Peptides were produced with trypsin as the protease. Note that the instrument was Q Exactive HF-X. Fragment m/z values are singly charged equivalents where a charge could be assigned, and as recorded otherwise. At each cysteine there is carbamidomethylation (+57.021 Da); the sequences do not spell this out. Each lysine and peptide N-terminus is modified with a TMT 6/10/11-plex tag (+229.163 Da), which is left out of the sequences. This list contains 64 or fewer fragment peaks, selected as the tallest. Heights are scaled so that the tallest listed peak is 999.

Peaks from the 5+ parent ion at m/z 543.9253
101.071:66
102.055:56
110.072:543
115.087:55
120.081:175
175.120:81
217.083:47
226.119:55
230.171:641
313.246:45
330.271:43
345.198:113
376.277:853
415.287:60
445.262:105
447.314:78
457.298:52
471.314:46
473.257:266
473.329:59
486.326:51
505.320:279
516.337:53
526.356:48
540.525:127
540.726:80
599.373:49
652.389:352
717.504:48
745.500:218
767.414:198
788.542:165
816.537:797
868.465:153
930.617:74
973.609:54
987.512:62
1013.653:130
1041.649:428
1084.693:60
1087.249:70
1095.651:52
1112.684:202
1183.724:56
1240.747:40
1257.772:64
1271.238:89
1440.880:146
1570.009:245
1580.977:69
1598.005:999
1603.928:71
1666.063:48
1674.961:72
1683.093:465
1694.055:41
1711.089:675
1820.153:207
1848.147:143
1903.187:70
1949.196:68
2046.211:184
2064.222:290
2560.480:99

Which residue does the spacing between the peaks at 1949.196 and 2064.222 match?
The peaks are 115.026 apart, matching aspartate (D) with residue mass 115.027.

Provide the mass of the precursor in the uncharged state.
2714.590 Da = 5 × (m/z − 1.00728).

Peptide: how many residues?
17 residues in total.

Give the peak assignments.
{"y1 +K": 376.277, "y2 +E": 505.320, "y3 +F": 652.389, "y4 +D": 767.414, "y5 +T": 868.465, "y10": 1603.928, "y11 +A": 1674.961, "b3 +GTK": 745.500, "b4 +A": 816.537, "b5++ +P": 457.298, "b6 +Q": 1041.649, "b7 +A": 1112.684, "b8 +A": 1183.724, "b9 +G": 1240.747, "b10 +K": 1598.005, "b11 +I": 1711.089, "b12 +H": 1848.147, "b13 +T": 1949.196, "b14 +D": 2064.222, "y6-H2O": 987.512, "b7-NH3": 1095.651, "b10-NH3": 1580.977, "b11-NH3": 1694.055, "b14-H2O": 2046.211, "a3": 717.504, "a4": 788.542, "a6": 1013.653, "a7": 1084.693, "a10": 1570.009, "a11": 1683.093, "a12": 1820.153, "prec-NH3^5": 540.525, "int(TD)": 217.083, "int(PQ)": 226.119, "int(GK)": 415.287, "int(AGK)": 486.326, "int(KAP)": 526.356, "immonium Q": 101.071, "immonium E": 102.055, "immonium H": 110.072, "immonium F": 120.081, "intact tag": 230.171, "prec-NH3^5 isotope": 540.726}

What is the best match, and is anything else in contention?
GTKAPQAAGKIHTDFEK
Match confidence: firm
Other candidates: none

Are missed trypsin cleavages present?
Total missed: 2 (after K3 and K10).

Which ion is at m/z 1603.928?
Ion y10 is the peak at m/z 1603.928: the last 10 residues (AGKIHTDFEK), charge 1+.

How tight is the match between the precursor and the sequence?
Expected m/z 543.9251; deviation +0.4 ppm.